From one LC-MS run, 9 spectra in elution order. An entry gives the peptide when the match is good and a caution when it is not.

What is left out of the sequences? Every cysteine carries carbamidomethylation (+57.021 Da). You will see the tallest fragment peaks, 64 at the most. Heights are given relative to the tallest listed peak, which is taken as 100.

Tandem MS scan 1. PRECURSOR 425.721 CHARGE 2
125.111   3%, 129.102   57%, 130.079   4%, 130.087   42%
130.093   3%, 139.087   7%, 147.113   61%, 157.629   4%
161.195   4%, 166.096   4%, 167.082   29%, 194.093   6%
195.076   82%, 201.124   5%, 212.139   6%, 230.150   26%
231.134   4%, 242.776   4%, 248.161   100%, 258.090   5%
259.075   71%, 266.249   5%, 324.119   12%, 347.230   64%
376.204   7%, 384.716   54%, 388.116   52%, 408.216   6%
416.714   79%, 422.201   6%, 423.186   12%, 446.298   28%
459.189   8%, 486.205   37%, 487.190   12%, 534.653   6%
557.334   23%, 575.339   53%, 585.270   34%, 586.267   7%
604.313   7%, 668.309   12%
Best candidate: QM[+15.9949]EVVTK [very strong, 99%]
PTMs: oxidation on M2 | Calculated monoisotopic mass: 849.4266 Da | Bonds covered: 5 of 6 | Residues whose order the peaks leave open: Q1-M2
Labelled peaks: [(147.11, "y1 +K"), (248.16, "y2 +T"), (347.23, "y3 +V"), (446.30, "y4 +V"), (575.34, "y5 +E"), (129.10, "y1-H2O"), (130.09, "y1-NH3"), (230.15, "y2-H2O"), (231.13, "y2-NH3"), (557.33, "y5-H2O"), (258.09, "b2-H2O"), (259.08, "b2-NH3"), (388.12, "b3-NH3"), (486.21, "b4-H2O"), (487.19, "b4-NH3"), (585.27, "b5-H2O"), (416.71, "parent-H2O++"), (201.12, "int VT")]

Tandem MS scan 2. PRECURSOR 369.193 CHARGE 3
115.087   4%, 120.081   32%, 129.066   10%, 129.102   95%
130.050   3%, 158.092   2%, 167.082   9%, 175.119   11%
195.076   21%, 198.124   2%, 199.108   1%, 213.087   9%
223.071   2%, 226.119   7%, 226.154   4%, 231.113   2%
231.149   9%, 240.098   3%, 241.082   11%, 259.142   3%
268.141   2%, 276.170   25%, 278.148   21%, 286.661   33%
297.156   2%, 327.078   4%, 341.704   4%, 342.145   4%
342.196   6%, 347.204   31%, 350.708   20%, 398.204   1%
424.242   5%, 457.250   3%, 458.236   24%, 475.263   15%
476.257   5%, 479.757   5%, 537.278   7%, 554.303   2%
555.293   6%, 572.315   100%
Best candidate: EQ[+0.9840]FKPQATR [very strong, 99%]
PTMs: deamidation on Q2 | Calculated monoisotopic mass: 1104.5564 Da | Bonds covered: 7 of 8 | Residues whose order the peaks leave open: E1-Q2
Labelled peaks: [(175.12, "y1 +R"), (276.17, "y2 +T"), (347.20, "y3 +A"), (475.26, "y4 +Q"), (572.32, "y5 +P"), (286.66, "y5++"), (350.71, "y6++ +K"), (424.24, "y7++ +F"), (158.09, "y1-NH3"), (259.14, "y2-NH3"), (457.25, "y4-H2O"), (458.24, "y4-NH3"), (554.30, "y5-H2O"), (555.29, "y5-NH3"), (278.15, "y5-NH3++"), (341.70, "y6-H2O++"), (342.20, "y6-NH3++"), (479.76, "y8-H2O++"), (241.08, "b2-H2O"), (198.12, "int PQ-CO"), (226.12, "int PQ"), (226.15, "int KP"), (297.16, "int PQA"), (398.20, "int PQAT"), (120.08, "F immonium")]

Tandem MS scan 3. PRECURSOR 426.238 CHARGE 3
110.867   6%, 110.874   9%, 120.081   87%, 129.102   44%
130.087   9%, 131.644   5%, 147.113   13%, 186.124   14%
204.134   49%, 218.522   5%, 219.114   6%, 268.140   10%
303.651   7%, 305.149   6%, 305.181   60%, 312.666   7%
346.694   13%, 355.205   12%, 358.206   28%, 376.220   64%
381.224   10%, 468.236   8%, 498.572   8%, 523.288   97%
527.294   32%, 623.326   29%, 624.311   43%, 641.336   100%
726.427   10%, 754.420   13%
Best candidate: Q[+0.9840]RLQNIFATGK [weak, 60%] / QRLQ[+0.9840]NIFATGK [very weak, 30%]
The peaks do not settle the modification site.
Labelled peaks for the leading candidate: [(147.11, "y1 +K"), (204.13, "y2 +G"), (305.18, "y3 +T"), (376.22, "y4 +A"), (523.29, "y5 +F"), (527.29, "b4"), (641.34, "b5 +N"), (754.42, "b6 +I"), (129.10, "y1-H2O"), (130.09, "y1-NH3"), (186.12, "y2-H2O"), (358.21, "y4-H2O"), (268.14, "b2-H2O"), (381.22, "b3-H2O"), (623.33, "b5-H2O"), (624.31, "b5-NH3"), (726.43, "a6"), (219.11, "int FA"), (120.08, "F immonium")]

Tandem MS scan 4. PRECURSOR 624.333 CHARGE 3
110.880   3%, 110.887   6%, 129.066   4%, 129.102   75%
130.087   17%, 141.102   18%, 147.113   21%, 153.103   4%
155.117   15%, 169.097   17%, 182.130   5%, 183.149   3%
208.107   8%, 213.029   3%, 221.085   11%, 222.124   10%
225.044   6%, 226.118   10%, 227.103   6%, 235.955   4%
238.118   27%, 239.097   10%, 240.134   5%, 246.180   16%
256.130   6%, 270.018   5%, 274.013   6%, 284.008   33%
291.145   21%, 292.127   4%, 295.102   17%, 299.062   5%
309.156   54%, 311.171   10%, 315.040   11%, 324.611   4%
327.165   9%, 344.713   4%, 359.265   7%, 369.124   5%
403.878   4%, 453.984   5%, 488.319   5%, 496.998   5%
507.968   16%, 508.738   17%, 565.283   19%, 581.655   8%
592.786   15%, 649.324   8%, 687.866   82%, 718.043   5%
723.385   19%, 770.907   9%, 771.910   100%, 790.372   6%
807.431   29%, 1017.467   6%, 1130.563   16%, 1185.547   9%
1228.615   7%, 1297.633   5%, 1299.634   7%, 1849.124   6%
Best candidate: Q[+0.9840]KAPAPELDRFEELVK [moderate, 75%] / QKAPAPELDRFEELVK picked at isotope +1 [very weak, 15%]
The 1 Da shift has two readings: isotope or deamidation.
Labelled peaks for the leading candidate: [(147.11, "y1 +K"), (246.18, "y2 +V"), (359.27, "y3 +L"), (687.87, "y11++"), (723.39, "y12++ +A"), (771.91, "y13++ +P"), (807.43, "y14++ +A"), (129.10, "y1-H2O"), (130.09, "y1-NH3"), (240.13, "b2-H2O"), (311.17, "b3-H2O")]

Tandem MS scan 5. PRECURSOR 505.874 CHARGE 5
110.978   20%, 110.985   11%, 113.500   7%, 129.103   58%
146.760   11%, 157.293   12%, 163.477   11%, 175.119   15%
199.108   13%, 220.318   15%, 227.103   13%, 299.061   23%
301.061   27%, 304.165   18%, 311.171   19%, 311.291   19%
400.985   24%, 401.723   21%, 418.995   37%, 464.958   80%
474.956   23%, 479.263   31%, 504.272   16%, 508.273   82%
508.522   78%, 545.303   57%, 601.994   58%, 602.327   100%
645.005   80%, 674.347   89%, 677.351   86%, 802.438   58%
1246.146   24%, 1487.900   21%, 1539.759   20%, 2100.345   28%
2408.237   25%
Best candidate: QKAPAPELDRFEELVKEIQER [strong, 90%]
PTMs: none | Calculated monoisotopic mass: 2524.3286 Da | Bonds covered: 8 of 20 | Residues whose order the peaks leave open: Q1-A5, L8-V15, I18-Q19
Labelled peaks: [(175.12, "y1 +R"), (304.17, "y2 +E"), (545.30, "y4 +IQ"), (674.35, "y5 +E"), (802.44, "y6 +K"), (401.72, "y6++"), (601.99, "y14+++"), (645.01, "y15+++ +E"), (677.35, "y16+++ +P"), (311.17, "b3-NH3"), (479.26, "b5-NH3"), (508.27, "int PAPEL"), (602.33, "y14+++ isotope")]

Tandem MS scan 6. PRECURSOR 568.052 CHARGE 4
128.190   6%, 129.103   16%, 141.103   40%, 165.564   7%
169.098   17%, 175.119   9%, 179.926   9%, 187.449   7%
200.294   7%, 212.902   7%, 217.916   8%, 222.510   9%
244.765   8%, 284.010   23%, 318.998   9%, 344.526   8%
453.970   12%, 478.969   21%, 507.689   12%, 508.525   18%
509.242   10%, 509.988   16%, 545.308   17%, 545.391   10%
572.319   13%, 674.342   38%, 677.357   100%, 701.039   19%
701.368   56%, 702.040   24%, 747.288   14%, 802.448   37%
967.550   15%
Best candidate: APAPELDRFEELVKEIQER [strong, 90%]
PTMs: none | Calculated monoisotopic mass: 2268.1750 Da | Bonds covered: 7 of 18 | Residues whose order the peaks leave open: A1-P2, P4-E10, E11-V13, I16-E18
Labelled peaks: [(175.12, "y1 +R"), (545.31, "y4 +IQE"), (674.34, "y5 +E"), (802.45, "y6 +K"), (572.32, "y9++ +ELV"), (677.36, "y16+++"), (701.04, "y17+++ +A"), (169.10, "b2 +AP"), (701.37, "y11-H2O++"), (141.10, "a2")]

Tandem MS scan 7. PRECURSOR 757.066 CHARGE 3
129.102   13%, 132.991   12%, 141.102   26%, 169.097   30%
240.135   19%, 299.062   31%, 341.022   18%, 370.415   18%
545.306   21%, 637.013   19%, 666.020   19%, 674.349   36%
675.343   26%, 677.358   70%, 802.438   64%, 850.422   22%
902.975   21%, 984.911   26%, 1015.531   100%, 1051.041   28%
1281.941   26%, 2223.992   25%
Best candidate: APAPELDRFEELVKEIQER [strong, 90%]
PTMs: none | Calculated monoisotopic mass: 2268.1750 Da | Bonds covered: 5 of 18 | Residues whose order the peaks leave open: A1-P2, P4-V13, I16-R19
Labelled peaks: [(545.31, "y4"), (674.35, "y5 +E"), (802.44, "y6 +K"), (1015.53, "y16++"), (677.36, "y16+++"), (1051.04, "y17++ +A"), (169.10, "b2 +AP"), (240.14, "b3 +A"), (141.10, "a2")]

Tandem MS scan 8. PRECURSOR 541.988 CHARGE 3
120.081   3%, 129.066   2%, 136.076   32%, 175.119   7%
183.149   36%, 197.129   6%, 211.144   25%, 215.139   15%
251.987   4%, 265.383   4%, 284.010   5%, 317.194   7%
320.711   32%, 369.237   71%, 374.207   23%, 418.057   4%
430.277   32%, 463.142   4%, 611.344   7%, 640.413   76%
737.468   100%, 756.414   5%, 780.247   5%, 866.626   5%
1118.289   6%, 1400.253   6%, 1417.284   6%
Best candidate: Q[+0.9840]IASPIYLPPILAAR [strong, 90%]
PTMs: deamidation on Q1 | Calculated monoisotopic mass: 1622.9396 Da | Bonds covered: 6 of 14 | Residues whose order the peaks leave open: Q1-I6, Y7-L8, P10-I11
Labelled peaks: [(175.12, "y1 +R"), (317.19, "y3 +AA"), (430.28, "y4 +L"), (640.41, "y6 +PI"), (320.71, "y6++"), (737.47, "y7 +P"), (369.24, "y7++"), (611.34, "b6"), (215.14, "a2"), (183.15, "int PI-CO"), (211.14, "int PI"), (374.21, "int PIY"), (136.08, "Y immonium")]

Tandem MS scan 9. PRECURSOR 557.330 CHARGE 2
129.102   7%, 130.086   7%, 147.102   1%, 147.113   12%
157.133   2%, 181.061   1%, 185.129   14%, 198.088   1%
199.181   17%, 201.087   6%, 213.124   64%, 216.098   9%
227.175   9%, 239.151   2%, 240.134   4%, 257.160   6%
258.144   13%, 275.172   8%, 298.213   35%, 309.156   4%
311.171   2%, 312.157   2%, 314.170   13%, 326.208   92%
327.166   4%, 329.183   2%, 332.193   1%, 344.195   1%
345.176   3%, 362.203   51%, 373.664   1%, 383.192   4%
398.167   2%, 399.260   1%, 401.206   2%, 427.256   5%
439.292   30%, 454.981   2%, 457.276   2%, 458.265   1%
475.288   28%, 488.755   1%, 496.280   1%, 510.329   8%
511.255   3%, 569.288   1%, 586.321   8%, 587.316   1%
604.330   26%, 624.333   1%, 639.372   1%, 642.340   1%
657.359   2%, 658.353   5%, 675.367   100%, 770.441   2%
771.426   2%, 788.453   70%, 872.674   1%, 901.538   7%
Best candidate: [+42.0106]-GIILAEISQK [very strong, 99%]
PTMs: acetylation on the N-terminus | Calculated monoisotopic mass: 1112.6441 Da | Bonds covered: 8 of 9 | Residues whose order the peaks leave open: G1-I2
Labelled peaks: [(147.11, "y1 +K"), (275.17, "y2 +Q"), (362.20, "y3 +S"), (475.29, "y4 +I"), (604.33, "y5 +E"), (675.37, "y6 +A"), (788.45, "y7 +L"), (901.54, "y8 +I"), (213.12, "b2 +[+42.0106]-GI"), (326.21, "b3 +I"), (439.29, "b4 +L"), (510.33, "b5 +A"), (639.37, "b6 +E"), (129.10, "y1-H2O"), (130.09, "y1-NH3"), (257.16, "y2-H2O"), (258.14, "y2-NH3"), (344.20, "y3-H2O"), (345.18, "y3-NH3"), (457.28, "y4-H2O"), (458.27, "y4-NH3"), (586.32, "y5-H2O"), (657.36, "y6-H2O"), (329.18, "y6-H2O++"), (770.44, "y7-H2O"), (771.43, "y7-NH3"), (185.13, "a2"), (298.21, "a3"), (198.09, "int SQ-H2O"), (199.18, "int II-CO"), (201.09, "int AE"), (216.10, "int SQ"), (227.18, "int II"), (314.17, "int LAE"), (401.21, "int AEIS"), (427.26, "int ILAE")]

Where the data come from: Sample origin: Homo sapiens. Proteins were proteolysed with trypsin. MS/MS fragmentation: HCD.